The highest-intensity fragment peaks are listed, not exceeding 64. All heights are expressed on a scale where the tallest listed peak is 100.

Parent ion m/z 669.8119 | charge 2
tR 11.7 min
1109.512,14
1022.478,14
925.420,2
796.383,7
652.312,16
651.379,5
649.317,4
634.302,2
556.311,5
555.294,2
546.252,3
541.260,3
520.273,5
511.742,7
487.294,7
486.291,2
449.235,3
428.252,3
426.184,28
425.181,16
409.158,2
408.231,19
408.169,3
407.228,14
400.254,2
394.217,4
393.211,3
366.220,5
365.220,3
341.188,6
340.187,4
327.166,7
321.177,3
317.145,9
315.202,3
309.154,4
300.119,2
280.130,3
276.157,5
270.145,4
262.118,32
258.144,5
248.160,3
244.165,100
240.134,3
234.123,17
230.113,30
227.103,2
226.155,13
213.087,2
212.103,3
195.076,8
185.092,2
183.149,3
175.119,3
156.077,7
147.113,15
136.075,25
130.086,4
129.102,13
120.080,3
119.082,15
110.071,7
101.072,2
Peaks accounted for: imm(Q) at 101.072; imm(F) at 120.080; y1-H2O at 129.102; y1-NH3 at 130.086; y1 at 147.113; b2-H2O at 212.103; b2-NH3 at 213.087; b2 at 230.113; b3-NH3 at 300.119; b3 at 317.145; y3 at 321.177; y4 at 449.235; y9^2 at 511.742; y5 at 520.273; y10-H2O^2 at 546.252; y6 at 649.317; y7 at 796.383; y8 at 925.420; y9 at 1022.478; y10 at 1109.512
Candidates, best first:
1. TQSPEFEAQSSK (prob. 99%)
Mods: none
Chemical formula: C56H87N15O23
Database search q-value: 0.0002
Protein match: Zinc finger protein 768 (ZNF768, Q9H5H4)
Residues the ladder does not order: T1-Q2

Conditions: Sample organism: Homo sapiens. Sample details: strain: HEK293T; material: cell lysate; extract: anti-FLAG immunoprecipitate, 3×FLAG peptide eluate; time: 48 h after transfection. The enzyme used for digestion was trypsin. Acquired on Q Exactive HF with HCD.